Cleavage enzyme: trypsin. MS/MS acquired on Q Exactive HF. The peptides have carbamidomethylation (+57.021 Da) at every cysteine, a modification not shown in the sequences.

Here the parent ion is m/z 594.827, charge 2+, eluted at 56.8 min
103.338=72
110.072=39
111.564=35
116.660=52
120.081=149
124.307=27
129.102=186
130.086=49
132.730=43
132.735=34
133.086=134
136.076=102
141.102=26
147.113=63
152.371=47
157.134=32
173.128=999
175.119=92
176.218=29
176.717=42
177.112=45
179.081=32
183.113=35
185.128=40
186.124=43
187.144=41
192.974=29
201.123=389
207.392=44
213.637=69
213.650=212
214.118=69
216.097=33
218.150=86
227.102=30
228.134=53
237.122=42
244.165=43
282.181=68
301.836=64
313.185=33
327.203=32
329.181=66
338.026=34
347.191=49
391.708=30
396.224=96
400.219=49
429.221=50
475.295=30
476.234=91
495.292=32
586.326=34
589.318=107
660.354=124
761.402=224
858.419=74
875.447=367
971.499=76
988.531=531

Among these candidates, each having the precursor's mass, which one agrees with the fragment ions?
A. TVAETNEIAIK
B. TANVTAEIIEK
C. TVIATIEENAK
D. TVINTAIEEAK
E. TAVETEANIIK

D (TVINTAIEEAK). Looking at matched b and y ions, we get 4 for A, 1 for B, 6 for C, 11 for D and 1 for E.

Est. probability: 99%
Annotated peaks: [(173.128, "a2"), (988.531, "y9"), (201.123, "b2"), (875.447, "y8"), (761.402, "y7"), (129.102, "y1-H2O"), (660.354, "y6"), (589.318, "y5"), (476.234, "y4"), (218.150, "y2"), (971.499, "b9"), (858.419, "y8-NH3"), (329.181, "y3-H2O"), (147.113, "y1"), (228.134, "internal-IN"), (429.221, "y8-H2O²⁺"), (130.086, "y1-NH3"), (400.219, "internal-INTA"), (347.191, "y3"), (185.128, "internal-AI"), (183.113, "b2-H2O"), (216.097, "internal-NT"), (327.203, "internal-VIN"), (157.134, "internal-AI-CO")]